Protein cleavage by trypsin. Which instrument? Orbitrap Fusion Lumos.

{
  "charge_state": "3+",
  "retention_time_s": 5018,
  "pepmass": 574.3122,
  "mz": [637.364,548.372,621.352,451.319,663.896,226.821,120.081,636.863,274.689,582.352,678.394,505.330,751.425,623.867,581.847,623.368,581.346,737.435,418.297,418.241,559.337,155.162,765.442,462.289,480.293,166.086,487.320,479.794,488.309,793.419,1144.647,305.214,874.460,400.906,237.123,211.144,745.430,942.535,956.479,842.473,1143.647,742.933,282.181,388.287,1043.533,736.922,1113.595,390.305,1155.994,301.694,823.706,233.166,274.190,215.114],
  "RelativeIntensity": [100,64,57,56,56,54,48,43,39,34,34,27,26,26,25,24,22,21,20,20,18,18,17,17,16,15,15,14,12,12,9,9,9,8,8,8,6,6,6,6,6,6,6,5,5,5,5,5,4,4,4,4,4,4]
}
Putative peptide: [+304.2071]-LSPYYDFISVGR - 99%
PTMs: a TMTpro tag on the N-terminus | Chemical formula: C75[13C]7H122N16[15N]2O22 | Monoisotopic mass: 1719.9157 Da | Precursor mass error: -0.5 ppm | Matched intensity: 20% | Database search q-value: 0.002 | Measured neutral mass: 1719.915 Da | Residues the ladder does not order: P3-Y4, F7-I8, S9-R12
What each peak is:
m/z 120.081: imm. F
m/z 215.114: y2-NH3
m/z 305.214: cleaved tag
m/z 390.305: a1
m/z 418.241: y4
m/z 418.297: b1
m/z 487.320: b2-H2O
m/z 505.330: b2
m/z 678.394: y6
m/z 765.442: b4
m/z 793.419: y7
m/z 956.479: y8
m/z 1043.533: b6